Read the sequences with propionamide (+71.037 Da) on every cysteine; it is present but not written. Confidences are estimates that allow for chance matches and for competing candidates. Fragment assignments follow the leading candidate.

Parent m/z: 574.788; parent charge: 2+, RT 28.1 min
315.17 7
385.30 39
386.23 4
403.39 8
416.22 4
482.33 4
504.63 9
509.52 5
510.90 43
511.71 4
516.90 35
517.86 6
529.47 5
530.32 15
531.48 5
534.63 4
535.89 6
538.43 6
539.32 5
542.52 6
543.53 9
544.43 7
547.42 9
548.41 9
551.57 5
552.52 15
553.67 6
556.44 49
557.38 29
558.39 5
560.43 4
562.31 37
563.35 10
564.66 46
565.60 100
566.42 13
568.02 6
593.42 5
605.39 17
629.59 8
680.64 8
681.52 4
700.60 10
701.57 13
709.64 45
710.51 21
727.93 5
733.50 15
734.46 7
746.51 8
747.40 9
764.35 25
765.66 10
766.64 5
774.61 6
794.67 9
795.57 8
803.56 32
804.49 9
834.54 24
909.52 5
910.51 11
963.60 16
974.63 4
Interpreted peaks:
y3 385.30
y4 548.41
y5 605.39
y6 733.50
y7 834.54
y8 963.60
y8 2+ 482.33
b3 315.17
b4 416.22
b7 764.35
b9 974.63
y4-H2O 530.32
b7-NH3 747.40
prec-H2O 2+ 565.60
y3 13C 386.23
y4-H2O 13C 531.48
y6 13C 734.46
Sequences that fit:
- NAETQGYPIR (near certain, 99%)
Elemental formula: C49H77N15O17 | Monoisotopic mass: 1147.5622 Da | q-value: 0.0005 | Source protein: Ferredoxin/flavodoxin oxidoreductase,beta subunit (CD630_01170, Q18CK7) | Neutral mass: 1147.561 Da | Residues whose order the peaks leave open: N1-A2, P8-I9

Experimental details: Biological source: Clostridioides difficile 630. Sample details: strain: 630Δerm; material: cells; extract: cytosolic protein fraction; medium: brain heart infusion (BHI) complex medium; time: late exponential phase; internal standard: 15N-labelled cells grown on 15N-CDCM. The peptides result from digestion with trypsin. Recorded with CID fragmentation (instrument: LTQ Orbitrap Velos). MS2 resolution: low (0.5 m/z tolerance).